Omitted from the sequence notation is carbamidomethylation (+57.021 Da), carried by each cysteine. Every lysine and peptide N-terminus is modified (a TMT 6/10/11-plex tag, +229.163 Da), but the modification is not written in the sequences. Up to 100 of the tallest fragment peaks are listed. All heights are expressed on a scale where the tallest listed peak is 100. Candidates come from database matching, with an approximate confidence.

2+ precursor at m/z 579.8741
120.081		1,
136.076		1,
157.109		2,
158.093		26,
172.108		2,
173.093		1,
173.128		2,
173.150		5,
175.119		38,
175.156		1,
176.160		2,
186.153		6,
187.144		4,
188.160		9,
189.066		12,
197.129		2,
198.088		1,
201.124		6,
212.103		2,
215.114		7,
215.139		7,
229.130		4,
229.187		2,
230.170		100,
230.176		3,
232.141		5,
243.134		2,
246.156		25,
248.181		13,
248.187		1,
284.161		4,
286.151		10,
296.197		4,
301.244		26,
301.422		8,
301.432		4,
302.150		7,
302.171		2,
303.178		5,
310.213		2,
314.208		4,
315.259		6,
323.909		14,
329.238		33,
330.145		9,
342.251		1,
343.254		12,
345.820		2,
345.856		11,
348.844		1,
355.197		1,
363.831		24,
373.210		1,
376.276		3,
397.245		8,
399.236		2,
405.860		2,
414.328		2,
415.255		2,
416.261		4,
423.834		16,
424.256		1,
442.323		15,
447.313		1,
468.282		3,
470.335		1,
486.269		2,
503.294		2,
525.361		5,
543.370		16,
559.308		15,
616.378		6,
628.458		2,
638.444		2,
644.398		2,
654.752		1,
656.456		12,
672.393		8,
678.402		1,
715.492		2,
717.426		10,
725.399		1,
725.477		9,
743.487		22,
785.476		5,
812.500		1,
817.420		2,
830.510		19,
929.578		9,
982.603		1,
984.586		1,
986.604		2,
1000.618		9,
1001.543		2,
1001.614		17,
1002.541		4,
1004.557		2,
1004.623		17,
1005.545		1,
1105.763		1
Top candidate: VITLSLAGR
ID confidence: confident
Alternatives: none close
Mods: only the fixed ones
Molecular formula: C49[13C]4H96N13[15N]O14
Bonds covered: 8 of 8
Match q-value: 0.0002
Source protein: Copine-2 (Cpne2, P59108)
Protein positions: 156-164
Observed mass: 1157.734 Da
Residues the ladder does not order: none
Assignments:
175.119: y1
232.141: y2
303.178: y3
416.261: y4
503.294: y5
616.378: y6
717.426: y7
830.510: y8
329.238: b1
442.323: b2
543.370: b3
656.456: b4
743.487: b5
157.109: y1-18
158.093: y1-17
215.114: y2-17
286.151: y3-17
399.236: y4-17
486.269: y5-17
812.500: y8-18
525.361: b3-18
638.444: b4-18
725.477: b5-18
301.244: a1
414.328: a2
628.458: a4
715.492: a5
284.161: int(TLS-18)
296.197: int(LSL-18)
302.171: int(TLS)
314.208: int(LSL)
415.255: int(ITLS)
230.170: cleaved tag

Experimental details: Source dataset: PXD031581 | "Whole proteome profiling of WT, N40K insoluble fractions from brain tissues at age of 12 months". The sample was obtained from Mus musculus. Sample details: run type: fraction series; material: hippocampus; time: 12 months of age; extract: RIPA-insoluble fraction (8 M urea, 2% SDS); tmt mix: wild type and N40K transgenic; fraction: 35. Proteolysis: trypsin. The fragmentation method was HCD, and the measurements were made on Q Exactive HF.